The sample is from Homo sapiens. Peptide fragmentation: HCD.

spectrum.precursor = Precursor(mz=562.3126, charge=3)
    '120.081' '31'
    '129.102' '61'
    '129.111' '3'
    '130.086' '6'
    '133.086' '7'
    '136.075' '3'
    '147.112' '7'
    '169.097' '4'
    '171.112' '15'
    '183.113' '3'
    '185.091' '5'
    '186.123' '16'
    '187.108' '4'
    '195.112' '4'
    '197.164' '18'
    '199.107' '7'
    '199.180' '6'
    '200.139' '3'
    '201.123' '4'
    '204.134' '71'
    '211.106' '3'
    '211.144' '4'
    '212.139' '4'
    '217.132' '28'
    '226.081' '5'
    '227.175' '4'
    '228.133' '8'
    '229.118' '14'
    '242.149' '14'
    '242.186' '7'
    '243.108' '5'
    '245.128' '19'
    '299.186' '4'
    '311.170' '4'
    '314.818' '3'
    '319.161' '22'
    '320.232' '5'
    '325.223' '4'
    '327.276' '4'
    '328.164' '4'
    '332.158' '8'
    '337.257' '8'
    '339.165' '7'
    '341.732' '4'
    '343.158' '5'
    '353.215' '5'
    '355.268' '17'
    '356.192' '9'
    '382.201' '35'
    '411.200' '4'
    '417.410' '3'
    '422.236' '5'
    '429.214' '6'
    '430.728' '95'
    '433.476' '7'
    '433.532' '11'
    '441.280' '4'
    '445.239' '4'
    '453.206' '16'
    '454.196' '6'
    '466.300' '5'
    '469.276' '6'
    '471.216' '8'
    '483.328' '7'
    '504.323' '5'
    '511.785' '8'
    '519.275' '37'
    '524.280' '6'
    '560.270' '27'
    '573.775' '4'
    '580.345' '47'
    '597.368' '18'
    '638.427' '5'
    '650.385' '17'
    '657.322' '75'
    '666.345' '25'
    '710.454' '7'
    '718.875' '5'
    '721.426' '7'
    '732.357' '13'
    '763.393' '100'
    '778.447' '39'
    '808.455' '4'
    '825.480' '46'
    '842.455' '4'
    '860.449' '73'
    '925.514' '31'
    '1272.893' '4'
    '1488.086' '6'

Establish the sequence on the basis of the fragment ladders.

Neutral precursor mass: 1683.916 Da, from m/z 562.3126 at charge 3+.

y ions in order from the C-terminus, measured from water plus a proton (19.018):
y1 147.112: +128.094 = K
y2 204.134: +57.022 = G
y3 319.161: +115.027 = D
y5 519.275: +200.114 = a gap consistent with L/I + S, or T + V
y6 666.345: +147.070 = F
y7 763.393: +97.048 = P
y8 860.449: +97.056 = P
Gap between the last y ion and the whole peptide (MH+): 824.47 = an unresolved gap

In the b series, reading runs from the N-terminus and begins at a proton (1.007):
b2 242.186: +241.179 = a gap consistent with K + L/I
b3 355.268: +113.082 = L/I
b4 483.328: +128.060 = Q
b5 597.368: +114.040 = N
b6 710.454: +113.086 = L/I
b7 825.480: +115.026 = D

What the steps support is (241.179 Da)LQNLDPPF(200.114 Da)DGK; they leave the rest open. Mass does not tell L from I, so L stands for either.

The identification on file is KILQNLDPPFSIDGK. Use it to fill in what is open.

241.179 Da is KI, whose residues add up to 241.179.
200.114 Da is SI, whose residues add up to 200.116.
Peptide mass: 1683.920 Da (calculated).

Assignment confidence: 99%
Ion assignments: 147.112 -> y1 +K | 204.134 -> y2 +G | 319.161 -> y3 +D | 519.275 -> y5 +SI | 666.345 -> y6 +F | 763.393 -> y7 +P | 382.201 -> y7²⁺ | 860.449 -> y8 +P | 430.728 -> y8²⁺ | 242.186 -> b2 +KI | 355.268 -> b3 +L | 483.328 -> b4 +Q | 597.368 -> b5 +N | 299.186 -> b5²⁺ | 710.454 -> b6 +L | 825.480 -> b7 +D | 129.102 -> y1-H2O | 130.086 -> y1-NH3 | 186.123 -> y2-H2O | 187.108 -> y2-NH3 | 657.322 -> y12-NH3²⁺ | 337.257 -> b3-H2O | 466.300 -> b4-NH3 | 580.345 -> b5-NH3 | 808.455 -> b7-NH3 | 327.276 -> a3 | 183.113 -> int. SI-H2O | 195.112 -> int. PP | 199.180 -> int. IL-CO | 200.139 -> int. NL-CO | 201.123 -> int. SI | 217.132 -> int. PF-CO | 227.175 -> int. IL | 228.133 -> int. NL | 229.118 -> int. LD | 242.149 -> int. LQ | 243.108 -> int. QN | 245.128 -> int. PF | 332.158 -> int. PFS | 343.158 -> int. NLD | 356.192 -> int. LQN | 429.214 -> int. PPFS | 469.276 -> int. ILQN | 471.216 -> int. QNLD | 560.270 -> int. PFSID | 120.081 -> imm. F